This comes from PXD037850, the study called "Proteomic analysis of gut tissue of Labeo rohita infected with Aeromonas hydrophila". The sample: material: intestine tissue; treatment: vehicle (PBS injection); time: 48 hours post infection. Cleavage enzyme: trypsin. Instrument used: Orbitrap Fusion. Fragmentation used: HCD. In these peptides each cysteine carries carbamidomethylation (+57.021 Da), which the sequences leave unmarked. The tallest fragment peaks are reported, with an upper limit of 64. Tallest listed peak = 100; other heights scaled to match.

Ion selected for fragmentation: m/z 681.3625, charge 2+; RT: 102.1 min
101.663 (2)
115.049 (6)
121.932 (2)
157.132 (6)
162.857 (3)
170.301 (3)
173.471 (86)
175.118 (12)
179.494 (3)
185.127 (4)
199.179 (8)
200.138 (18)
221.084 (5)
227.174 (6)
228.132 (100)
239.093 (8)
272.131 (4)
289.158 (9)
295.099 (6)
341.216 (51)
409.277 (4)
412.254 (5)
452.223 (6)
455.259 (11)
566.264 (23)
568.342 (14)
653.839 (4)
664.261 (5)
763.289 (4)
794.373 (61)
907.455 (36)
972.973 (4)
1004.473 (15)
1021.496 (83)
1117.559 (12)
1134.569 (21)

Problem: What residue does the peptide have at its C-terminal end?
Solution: R = arginine.

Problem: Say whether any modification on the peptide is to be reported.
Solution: Yes; carbamylation on the N-terminus.

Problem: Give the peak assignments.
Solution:
m/z 175.118: y(1) +R
m/z 289.158: y(2) +N
m/z 452.223: y(3) +Y
m/z 566.264: y(4) +N
m/z 794.373: y(6) +LD
m/z 907.455: y(7) +L
m/z 1021.496: y(8) +N
m/z 115.049: b(1) +[+43.0058]-A
m/z 228.132: b(2) +L
m/z 341.216: b(3) +L
m/z 455.259: b(4) +N
m/z 568.342: b(5) +L
m/z 272.131: y(2)-NH3
m/z 664.261: y(5)-NH3
m/z 1004.473: y(8)-NH3
m/z 1117.559: y(9)-NH3
m/z 200.138: a(2)
m/z 199.179: int(LL-CO)
m/z 227.174: int(LL)

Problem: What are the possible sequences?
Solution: [+43.0058]-ALLNLLDNYNR - 90%